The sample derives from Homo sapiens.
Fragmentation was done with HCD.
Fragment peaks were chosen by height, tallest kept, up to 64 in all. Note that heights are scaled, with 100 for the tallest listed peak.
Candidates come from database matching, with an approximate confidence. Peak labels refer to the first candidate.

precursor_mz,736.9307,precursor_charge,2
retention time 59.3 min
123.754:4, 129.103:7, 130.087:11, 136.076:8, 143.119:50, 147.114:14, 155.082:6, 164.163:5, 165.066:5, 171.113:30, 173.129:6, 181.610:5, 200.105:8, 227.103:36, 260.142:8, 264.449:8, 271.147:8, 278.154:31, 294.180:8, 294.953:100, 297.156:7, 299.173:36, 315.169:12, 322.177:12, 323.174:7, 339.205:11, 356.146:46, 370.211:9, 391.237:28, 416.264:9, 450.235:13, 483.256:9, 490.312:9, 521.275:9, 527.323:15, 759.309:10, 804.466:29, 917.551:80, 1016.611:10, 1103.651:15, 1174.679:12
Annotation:
| m/z | ion |
|---|---|
| 129.103 | y(1)-H2O |
| 130.087 | y(1)-NH3 |
| 143.119 | a(2) |
| 147.114 | y(1) |
| 171.113 | b(2) |
| 200.105 | internal-QA |
| 260.142 | y(2)-H2O |
| 278.154 | y(2) |
| 297.156 | internal-ISN-H2O |
| 299.173 | b(3) |
| 315.169 | internal-ISN |
| 370.211 | b(4) |
| 391.237 | y(3) |
| 490.312 | y(4) |
| 804.466 | y(7) |
| 917.551 | y(8) |
| 1016.611 | y(9) |
| 1103.651 | y(10) |
| 1174.679 | y(11) |
Peptide: GLQASVISNIVLMK [very strong]
Calculated mass: 1471.8432 Da | Error: +2.5 ppm | Protein match: Pro-interleukin-16 (IL16, Q14005) | Location: 208-221 | Taxon: Homo sapiens | Measured neutral mass: 1471.847 Da | Residues whose order the peaks leave open: G1-L2, S8-I10